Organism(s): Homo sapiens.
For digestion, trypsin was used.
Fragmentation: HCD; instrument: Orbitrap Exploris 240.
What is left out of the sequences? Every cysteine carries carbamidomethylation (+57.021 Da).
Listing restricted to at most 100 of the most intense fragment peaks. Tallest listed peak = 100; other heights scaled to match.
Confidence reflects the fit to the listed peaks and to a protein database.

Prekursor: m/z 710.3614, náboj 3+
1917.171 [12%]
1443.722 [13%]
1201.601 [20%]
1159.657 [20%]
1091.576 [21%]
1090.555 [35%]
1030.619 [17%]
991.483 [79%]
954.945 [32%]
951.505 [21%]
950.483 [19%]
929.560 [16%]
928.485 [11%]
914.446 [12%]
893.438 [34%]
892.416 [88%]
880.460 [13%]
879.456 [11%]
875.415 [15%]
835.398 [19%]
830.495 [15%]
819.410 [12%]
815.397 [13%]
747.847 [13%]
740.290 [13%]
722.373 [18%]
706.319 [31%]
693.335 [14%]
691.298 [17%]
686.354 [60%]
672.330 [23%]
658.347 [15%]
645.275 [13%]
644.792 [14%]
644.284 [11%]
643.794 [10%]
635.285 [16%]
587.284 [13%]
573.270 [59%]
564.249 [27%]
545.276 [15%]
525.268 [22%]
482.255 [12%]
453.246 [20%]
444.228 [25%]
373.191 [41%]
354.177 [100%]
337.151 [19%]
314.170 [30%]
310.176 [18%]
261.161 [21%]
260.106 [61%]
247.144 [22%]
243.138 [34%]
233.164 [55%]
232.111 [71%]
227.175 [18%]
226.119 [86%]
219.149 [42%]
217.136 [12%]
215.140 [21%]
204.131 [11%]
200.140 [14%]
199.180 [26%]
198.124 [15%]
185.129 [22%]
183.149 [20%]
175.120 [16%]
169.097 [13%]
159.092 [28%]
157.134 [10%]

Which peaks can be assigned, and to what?
ion	m/z
y2+	310.176
y4+	525.268
y5+	672.330
y6+	835.398
y7+	892.416
y8+	991.483
y9+	1090.555
y12+	1443.722
y12++	722.373
b2+	260.106
b3+	373.191
b4+	444.228
b5+	573.270
b6+	686.354
y10-NH3+	1201.601
a2+	232.111
a5+	545.276
internal LAE	314.170
internal PQQ	354.177
internal PQQV	453.246

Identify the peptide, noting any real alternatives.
{"CVLAEIPQQVVGYFNTYK": 0.99}

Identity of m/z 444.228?
m/z 444.228 corresponds to b4+, i.e. the first 4 residues (CVLA), charge 1+.

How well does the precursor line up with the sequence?
Against the calculated m/z of 710.3627, the error is -1.8 ppm.